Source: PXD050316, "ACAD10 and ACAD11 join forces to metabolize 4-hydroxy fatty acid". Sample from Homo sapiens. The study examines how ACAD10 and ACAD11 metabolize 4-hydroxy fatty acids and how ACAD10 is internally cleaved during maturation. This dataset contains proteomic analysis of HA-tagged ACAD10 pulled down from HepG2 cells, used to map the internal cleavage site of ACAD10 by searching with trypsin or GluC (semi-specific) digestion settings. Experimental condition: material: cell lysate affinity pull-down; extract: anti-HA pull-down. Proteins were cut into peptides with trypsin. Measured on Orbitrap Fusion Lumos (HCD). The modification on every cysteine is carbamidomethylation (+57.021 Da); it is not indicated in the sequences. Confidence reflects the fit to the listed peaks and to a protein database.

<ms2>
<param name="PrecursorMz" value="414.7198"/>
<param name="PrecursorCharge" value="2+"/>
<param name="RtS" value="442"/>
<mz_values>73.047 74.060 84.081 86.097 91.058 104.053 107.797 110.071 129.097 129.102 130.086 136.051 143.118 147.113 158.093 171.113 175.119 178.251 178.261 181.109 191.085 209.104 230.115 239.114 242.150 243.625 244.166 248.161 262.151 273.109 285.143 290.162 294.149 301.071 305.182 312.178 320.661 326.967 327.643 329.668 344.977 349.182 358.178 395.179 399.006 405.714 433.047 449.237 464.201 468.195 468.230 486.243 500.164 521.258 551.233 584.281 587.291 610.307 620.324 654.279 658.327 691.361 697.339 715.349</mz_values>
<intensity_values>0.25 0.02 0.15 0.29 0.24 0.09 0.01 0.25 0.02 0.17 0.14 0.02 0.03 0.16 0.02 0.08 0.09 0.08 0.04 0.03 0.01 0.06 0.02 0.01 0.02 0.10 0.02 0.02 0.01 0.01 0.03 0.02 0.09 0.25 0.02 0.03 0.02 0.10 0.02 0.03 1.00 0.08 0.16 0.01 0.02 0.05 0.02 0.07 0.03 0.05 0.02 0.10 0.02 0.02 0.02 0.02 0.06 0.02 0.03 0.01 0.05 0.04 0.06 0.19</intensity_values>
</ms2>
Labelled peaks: 175.119 [y1] | 262.151 [y2] | 349.182 [y3] | 486.243 [y4] | 243.625 [y4++] | 587.291 [y5] | 294.149 [y5++] | 658.327 [y6] | 329.668 [y6++] | 715.349 [y7] | 358.178 [y7++] | 171.113 [b2] | 242.150 [b3] | 158.093 [y1-NH3] | 468.230 [y4-H2O] | 285.143 [y5-H2O++] | 320.661 [y6-H2O++] | 697.339 [y7-H2O] | 143.118 [a2] | 405.714 [parent-H2O++] | 230.115 [int(GAT)] | 74.060 [Imm-T] | 86.097 [Imm-L/I] | 110.071 [Imm-H]
Candidate: IGATHSSR
How sure: 0.99
Modified residues: none
Calculated monoisotopic mass: 827.4250 Da
Precursor mass error: +0.1 ppm
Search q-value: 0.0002
Organism: Homo sapiens
Observed mass: 827.425 Da
Stretches of unproven order: none